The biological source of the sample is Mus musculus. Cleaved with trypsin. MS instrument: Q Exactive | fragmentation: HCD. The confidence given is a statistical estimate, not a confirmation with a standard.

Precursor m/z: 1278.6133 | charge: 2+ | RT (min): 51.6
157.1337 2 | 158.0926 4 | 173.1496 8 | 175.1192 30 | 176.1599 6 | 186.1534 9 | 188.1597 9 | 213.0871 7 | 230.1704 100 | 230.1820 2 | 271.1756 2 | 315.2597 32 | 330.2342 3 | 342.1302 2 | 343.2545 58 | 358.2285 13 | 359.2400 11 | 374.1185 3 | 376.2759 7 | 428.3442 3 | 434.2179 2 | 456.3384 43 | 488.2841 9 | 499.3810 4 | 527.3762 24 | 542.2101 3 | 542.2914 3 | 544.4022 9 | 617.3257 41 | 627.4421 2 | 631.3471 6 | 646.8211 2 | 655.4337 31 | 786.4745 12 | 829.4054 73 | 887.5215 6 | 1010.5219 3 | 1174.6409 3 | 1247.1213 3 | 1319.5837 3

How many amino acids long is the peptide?
The peptide is 20 residues long.

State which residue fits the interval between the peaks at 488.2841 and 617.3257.
The interval measures 129.0416 and matches glutamate (E), residue mass 129.0426.

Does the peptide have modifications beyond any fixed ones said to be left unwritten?
Yes, it is modified: a TMT 6/10/11-plex tag on the N-terminus and oxidation on M11.

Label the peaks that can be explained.
175.1192 [y(1)+], 359.2400 [y(3)+], 488.2841 [y(4)+], 617.3257 [y(5)+], 829.4054 [y(7)+], 343.2545 [b(1)+], 456.3384 [b(2)+], 527.3762 [b(3)+], 655.4337 [b(4)+], 786.4745 [b(5)+], 887.5215 [b(6)+], 1174.6409 [b(9)+], 158.0926 [y(1)-NH3+], 271.1756 [y(2)-NH3+], 315.2597 [a(1)+], 428.3442 [a(2)+], 499.3810 [a(3)+], 627.4421 [a(4)+], 213.0871 [DP internal], 342.1302 [PDE internal], 374.1185 [DEE internal], 542.2101 [PDEEA internal], 230.1704 [intact tag]

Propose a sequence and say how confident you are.
(tmt)-ILAQMTGTEYM(ox)QDPDEEALR
Assignment confidence: 0.99